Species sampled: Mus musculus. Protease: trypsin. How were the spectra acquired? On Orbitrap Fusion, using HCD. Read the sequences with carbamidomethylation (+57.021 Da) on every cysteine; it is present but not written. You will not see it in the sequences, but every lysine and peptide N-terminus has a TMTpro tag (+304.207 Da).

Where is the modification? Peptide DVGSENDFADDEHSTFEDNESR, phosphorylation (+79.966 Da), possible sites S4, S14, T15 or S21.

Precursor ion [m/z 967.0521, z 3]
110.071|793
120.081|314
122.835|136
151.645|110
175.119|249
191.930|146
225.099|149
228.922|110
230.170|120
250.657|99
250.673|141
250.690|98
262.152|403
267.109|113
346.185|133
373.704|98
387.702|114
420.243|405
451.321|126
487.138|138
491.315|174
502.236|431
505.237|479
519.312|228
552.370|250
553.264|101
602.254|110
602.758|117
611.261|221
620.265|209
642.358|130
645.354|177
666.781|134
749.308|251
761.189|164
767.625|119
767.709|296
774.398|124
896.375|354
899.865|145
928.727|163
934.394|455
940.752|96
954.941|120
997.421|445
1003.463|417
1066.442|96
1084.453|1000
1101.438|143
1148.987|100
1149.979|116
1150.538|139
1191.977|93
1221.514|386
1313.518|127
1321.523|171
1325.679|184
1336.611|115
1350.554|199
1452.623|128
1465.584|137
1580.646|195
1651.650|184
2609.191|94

The modified site is S4, giving DVGS[Phospho]ENDFADDEHSTFEDNESR. When tested against y10++ at 611.261, y9 at 1084.453 and y10 at 1221.514, the placement at S4 holds and the placement at S14 does not. Fits S4, not T15: y8 at 997.421, y9 at 1084.453 and y10 at 1221.514. ion(s): y4 at 505.237, y8 at 997.421 and y9 at 1084.453 | fits: S4 | does not fit: S21.

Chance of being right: 0.99
Assignments: imm(H) 110.07, imm(F) 120.08, y1 175.12, int HS 225.10, y2 262.15, int EH 267.11, b1 420.24, a2 491.32, y4 505.24, b2 519.31, y5-H2O 602.25, y10++ 611.26, y5 620.27, b4-H3PO4 645.35, y11-H2O++ 666.78, y6 749.31, b5-H3PO4 774.40, y7 896.38, y15++ 899.87, precursor-H3PO4+++ 934.39, y8 997.42, b7-H3PO4 1003.46, y9-H2O 1066.44, y9 1084.45, b7 1101.44, b18-H3PO4++ 1148.99, b8-H3PO4 1150.54, y10 1221.51, b10-H3PO4 1336.61, y11 1350.55, y12 1465.58, y14 1651.65